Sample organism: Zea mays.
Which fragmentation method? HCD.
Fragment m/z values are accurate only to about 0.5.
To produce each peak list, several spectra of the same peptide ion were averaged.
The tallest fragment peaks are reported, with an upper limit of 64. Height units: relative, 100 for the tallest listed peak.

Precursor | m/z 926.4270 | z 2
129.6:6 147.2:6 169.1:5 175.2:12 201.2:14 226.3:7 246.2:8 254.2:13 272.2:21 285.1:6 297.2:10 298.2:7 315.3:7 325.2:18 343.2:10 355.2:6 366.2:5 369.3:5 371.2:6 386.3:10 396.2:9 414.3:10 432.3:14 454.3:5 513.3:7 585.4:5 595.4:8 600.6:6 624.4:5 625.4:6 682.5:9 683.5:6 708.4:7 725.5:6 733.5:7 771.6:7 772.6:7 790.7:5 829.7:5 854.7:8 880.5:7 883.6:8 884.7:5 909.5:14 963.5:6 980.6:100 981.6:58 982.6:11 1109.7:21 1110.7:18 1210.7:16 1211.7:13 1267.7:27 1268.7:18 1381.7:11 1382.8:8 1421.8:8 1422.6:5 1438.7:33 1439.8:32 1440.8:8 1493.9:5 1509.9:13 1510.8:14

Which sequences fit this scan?
EAAAAGNGTEPSNSYSVAR
How sure: secure, 99%
Close rivals: n/a

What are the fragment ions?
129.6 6 ?
147.2 6 ?
169.1 5 ?
175.2 12 y1
201.2 14 b2
226.3 7 ?
246.2 8 y2
254.2 13 b3-H2O
272.2 21 b3
285.1 6 ?
297.2 10 ?
298.2 7 ?
315.3 7 a4
325.2 18 b4-H2O
343.2 10 b4
355.2 6 ?
366.2 5 ?
369.3 5 ?
371.2 6 ?
386.3 10 a5
396.2 9 b5-H2O
414.3 10 b5 or y4-H2O
432.3 14 y4
454.3 5 b6-NH3
513.3 7 ?
585.4 5 b7
595.4 8 y5
600.6 6 ?
624.4 5 b8-H2O
625.4 6 ?
682.5 9 y6
683.5 6 ?
708.4 7 ?
725.5 6 b9-H2O
733.5 7 ?
771.6 7 ?
772.6 7 ?
790.7 5 ?
829.7 5 ?
854.7 8 ?
880.5 7 ?
883.6 8 y8
884.7 5 y8 iso1
909.5 14 ?
963.5 6 y9-NH3
980.6 100 y9
981.6 58 y9 iso1
982.6 11 ?
1109.7 21 y10
1110.7 18 y10 iso1
1210.7 16 y11
1211.7 13 y11 iso1
1267.7 27 y12
1268.7 18 y12 iso1
1381.7 11 y13
1382.8 8 y13 iso1
1421.8 8 y14-NH3
1422.6 5 y14-NH3 iso1
1438.7 33 y14
1439.8 32 y14 iso1
1440.8 8 ?
1493.9 5 ?
1509.9 13 y15
1510.8 14 y15 iso1

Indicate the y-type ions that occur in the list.
y1, y2, y4, y5, y6, y8, y9, y10, y11, y12, y13, y14 and y15.